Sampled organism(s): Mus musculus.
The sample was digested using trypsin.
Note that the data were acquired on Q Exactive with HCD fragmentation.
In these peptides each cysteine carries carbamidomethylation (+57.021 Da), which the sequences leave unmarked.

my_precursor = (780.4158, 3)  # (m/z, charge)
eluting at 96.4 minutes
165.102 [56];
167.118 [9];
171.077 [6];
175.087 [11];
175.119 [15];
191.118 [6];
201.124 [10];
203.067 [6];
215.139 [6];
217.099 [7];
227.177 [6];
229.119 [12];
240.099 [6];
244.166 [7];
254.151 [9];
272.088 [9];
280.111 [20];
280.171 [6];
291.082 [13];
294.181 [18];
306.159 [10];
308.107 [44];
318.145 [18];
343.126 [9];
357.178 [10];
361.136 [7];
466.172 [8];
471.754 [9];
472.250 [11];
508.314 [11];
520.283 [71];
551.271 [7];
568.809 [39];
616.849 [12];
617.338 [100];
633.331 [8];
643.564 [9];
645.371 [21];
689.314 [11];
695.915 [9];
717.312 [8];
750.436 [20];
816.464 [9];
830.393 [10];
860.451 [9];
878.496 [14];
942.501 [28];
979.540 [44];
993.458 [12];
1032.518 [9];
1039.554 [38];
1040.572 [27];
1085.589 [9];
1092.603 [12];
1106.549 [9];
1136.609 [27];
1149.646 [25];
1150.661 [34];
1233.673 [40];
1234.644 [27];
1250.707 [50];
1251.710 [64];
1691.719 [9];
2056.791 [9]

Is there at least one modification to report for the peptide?
No.

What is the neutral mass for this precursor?
2338.226 Da; that is (m/z − 1.00728) times 3.

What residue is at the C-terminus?
It is arginine (R).

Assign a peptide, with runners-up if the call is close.
DSSALQDLYIPPPPAEPYIPR
Confidence: 90%

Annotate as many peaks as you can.
175.119 = y1, 203.067 = b2, 272.088 = b3-H2O, 343.126 = b4-H2O, 357.178 = int. LQD, 361.136 = b4, 471.754 = y8++, 520.283 = y9++, 568.809 = y10++, 617.338 = y11++, 645.371 = y5, 689.314 = a7, 717.312 = b7, 830.393 = b8, 860.451 = y15-H2O++, 942.501 = y8, 993.458 = b9, 1039.554 = y9, 1106.549 = b10, 1136.609 = y10, 1233.673 = y11
Probably co-isolated: FCTGLTQIETLFK, 2+, precursor 779.40. Ions: 294.181 = y2, 308.107 = b2, 466.172 = b4, 508.314 = y4, 750.436 = y6, 878.496 = y7, 1149.646 = y10, 1250.707 = y11